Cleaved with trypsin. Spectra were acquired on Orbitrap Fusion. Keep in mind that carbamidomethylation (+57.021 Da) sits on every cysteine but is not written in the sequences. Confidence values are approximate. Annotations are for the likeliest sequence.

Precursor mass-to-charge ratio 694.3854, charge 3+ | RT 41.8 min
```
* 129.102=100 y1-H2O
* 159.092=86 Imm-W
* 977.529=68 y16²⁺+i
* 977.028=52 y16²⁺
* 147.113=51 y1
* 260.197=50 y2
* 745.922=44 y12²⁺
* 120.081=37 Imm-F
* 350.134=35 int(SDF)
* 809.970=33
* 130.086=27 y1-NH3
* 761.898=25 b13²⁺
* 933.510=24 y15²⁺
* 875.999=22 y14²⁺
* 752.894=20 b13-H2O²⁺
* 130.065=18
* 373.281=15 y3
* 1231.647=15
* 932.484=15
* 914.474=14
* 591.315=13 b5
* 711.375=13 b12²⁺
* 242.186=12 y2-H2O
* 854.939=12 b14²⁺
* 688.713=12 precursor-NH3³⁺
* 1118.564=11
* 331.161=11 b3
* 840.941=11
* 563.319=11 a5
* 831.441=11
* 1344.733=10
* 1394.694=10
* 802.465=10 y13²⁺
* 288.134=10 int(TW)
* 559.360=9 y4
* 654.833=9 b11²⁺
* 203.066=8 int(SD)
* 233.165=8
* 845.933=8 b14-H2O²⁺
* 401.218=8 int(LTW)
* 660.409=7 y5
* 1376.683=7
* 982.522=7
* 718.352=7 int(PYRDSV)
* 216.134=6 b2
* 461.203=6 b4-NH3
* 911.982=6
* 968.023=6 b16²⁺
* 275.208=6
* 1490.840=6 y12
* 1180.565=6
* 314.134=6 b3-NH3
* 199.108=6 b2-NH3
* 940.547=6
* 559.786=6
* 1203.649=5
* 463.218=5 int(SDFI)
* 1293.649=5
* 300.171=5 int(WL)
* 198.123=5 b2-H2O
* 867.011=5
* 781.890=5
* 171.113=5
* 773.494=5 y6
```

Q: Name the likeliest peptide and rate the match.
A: KSDFIPYRDSVLTWLLK (0.99)

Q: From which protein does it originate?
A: Kinesin-like protein KIF1C (KIF1C, O43896), residues 294 to 310.

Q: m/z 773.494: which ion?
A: The peak at m/z 773.494 belongs to y6, i.e. the last 6 residues (LTWLLK), charge 1+.